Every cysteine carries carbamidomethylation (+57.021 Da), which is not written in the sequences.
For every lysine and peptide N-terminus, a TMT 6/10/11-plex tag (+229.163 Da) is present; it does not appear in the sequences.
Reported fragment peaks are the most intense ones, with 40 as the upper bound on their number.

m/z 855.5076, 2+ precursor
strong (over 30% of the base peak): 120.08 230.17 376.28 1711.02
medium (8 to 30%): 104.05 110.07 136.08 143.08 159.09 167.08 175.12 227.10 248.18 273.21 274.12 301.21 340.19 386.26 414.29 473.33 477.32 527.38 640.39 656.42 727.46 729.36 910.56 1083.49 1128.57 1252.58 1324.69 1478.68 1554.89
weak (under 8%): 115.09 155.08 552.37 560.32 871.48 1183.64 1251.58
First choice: ALIEAITEYTK
Reliability: confident
Formula: C73[13C]8H134N14[15N]2O23 | Calculated monoisotopic mass: 1709.0017 Da | Precursor error: -0.6 ppm | Intensity explained: 41% | Bond coverage: 8 of 10 | Protein match: Diablo IAP-binding mitochondrial protein (DIABLO, Q9NR28) | Specificity: one end was not made by the enzyme
Peak annotations:
136.08,immonium Y
230.17,cleaved tag
273.21,a1
301.21,b1
376.28,y1
414.29,b2
477.32,y2
527.38,b3
640.39,y3
656.42,b4
727.46,b5
1183.64,y8

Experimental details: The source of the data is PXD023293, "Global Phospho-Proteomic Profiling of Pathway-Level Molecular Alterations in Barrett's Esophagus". The analysed material came from Homo sapiens. Digested with trypsin. The instrument used was Q Exactive HF-X. Fragments with a clear isotope pattern were recalculated as singly charged ions.